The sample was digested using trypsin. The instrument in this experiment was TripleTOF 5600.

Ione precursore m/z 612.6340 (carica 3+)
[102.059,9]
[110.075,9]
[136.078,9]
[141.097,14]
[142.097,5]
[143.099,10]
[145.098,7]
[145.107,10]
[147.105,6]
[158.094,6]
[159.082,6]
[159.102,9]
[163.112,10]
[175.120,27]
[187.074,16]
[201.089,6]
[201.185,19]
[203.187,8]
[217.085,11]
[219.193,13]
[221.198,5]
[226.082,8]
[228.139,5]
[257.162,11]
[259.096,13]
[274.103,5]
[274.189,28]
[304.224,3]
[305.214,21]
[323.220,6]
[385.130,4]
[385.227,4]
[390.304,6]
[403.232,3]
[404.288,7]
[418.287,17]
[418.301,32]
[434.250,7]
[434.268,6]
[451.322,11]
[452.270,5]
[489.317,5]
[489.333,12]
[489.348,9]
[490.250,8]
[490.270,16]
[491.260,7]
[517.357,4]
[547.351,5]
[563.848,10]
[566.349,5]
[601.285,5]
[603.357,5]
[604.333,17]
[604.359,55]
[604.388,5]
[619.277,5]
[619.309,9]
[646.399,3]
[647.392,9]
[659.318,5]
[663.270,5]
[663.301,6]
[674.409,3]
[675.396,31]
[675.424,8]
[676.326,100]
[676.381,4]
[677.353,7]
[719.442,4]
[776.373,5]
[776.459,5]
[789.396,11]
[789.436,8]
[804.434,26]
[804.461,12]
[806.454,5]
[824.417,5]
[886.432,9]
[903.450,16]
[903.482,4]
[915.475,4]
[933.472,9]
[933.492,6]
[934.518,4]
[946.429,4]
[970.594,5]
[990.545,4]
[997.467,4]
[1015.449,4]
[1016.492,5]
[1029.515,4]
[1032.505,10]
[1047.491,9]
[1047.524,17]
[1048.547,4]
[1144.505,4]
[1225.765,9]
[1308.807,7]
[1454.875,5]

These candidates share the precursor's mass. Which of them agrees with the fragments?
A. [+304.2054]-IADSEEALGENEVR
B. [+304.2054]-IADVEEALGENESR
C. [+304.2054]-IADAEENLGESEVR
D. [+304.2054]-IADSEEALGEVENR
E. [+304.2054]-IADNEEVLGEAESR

Option C: [+304.2054]-IADAEENLGESEVR.

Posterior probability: 0.99
Peak labels: y6 (676.326), b3 (604.359), b1 (418.301), b4 (675.396), y2 (274.189), y1 (175.120), b5 (804.434), intact tag (305.214), b7 (1047.524), y4 (490.270), y8 (903.450), b2 (489.333), y7 (789.396), y2-NH3 (257.162), y9 (1032.505), y5 (619.309), y8-NH3 (886.432), y1-NH3 (158.094), a1 (390.304), b6 (933.492), int AE (201.089), y5-H2O (601.285), int GES (274.103), b7-H2O (1029.515), y9-NH3 (1015.449), y3-H2O (385.227), b6-H2O (915.475), y10-NH3 (1144.505), y3 (403.232)